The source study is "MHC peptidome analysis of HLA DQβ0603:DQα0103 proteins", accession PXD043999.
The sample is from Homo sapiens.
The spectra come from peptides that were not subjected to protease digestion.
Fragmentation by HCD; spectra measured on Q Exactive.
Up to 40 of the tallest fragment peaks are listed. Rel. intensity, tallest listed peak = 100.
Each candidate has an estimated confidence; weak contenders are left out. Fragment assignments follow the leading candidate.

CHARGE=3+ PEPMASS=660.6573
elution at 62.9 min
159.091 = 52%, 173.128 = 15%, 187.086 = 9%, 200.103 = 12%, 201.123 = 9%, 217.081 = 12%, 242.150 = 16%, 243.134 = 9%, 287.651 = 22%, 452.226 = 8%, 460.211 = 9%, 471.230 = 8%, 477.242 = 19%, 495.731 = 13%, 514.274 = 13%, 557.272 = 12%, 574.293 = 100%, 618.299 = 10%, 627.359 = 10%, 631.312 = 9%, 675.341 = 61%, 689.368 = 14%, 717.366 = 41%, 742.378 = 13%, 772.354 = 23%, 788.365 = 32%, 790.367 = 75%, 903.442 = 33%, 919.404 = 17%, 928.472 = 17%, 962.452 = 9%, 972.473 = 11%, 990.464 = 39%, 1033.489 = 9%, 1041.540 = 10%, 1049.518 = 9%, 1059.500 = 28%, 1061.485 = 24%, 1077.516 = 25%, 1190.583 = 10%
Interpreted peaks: 477.242 = y4; 574.293 = y5; 287.651 = y5++; 675.341 = y6; 790.367 = y7; 471.230 = b4; 618.299 = b5; 717.366 = b6; 903.442 = b7; 452.226 = b7++; 990.464 = b8; 1077.516 = b9; 1190.583 = b10; 460.211 = y4-NH3; 557.272 = y5-NH3; 772.354 = y7-H2O; 972.473 = b8-H2O; 1059.500 = b9-H2O; 689.368 = a6; 1049.518 = a9; 173.128 = internal-SL-CO; 201.123 = internal-SL; 217.081 = internal-DT; 159.091 = W immonium
Shortlist:
1) GQERFVWSSLDTPSQRS [99%]
PTMs: none | Error: +0.2 ppm | From protein: Lymphocyte activation gene 3 protein (LAG3, P18627) | Taxon: Homo sapiens | Neutral mass: 1978.950 Da | Order not fixed by the main ion series: G1-R4, S14-S17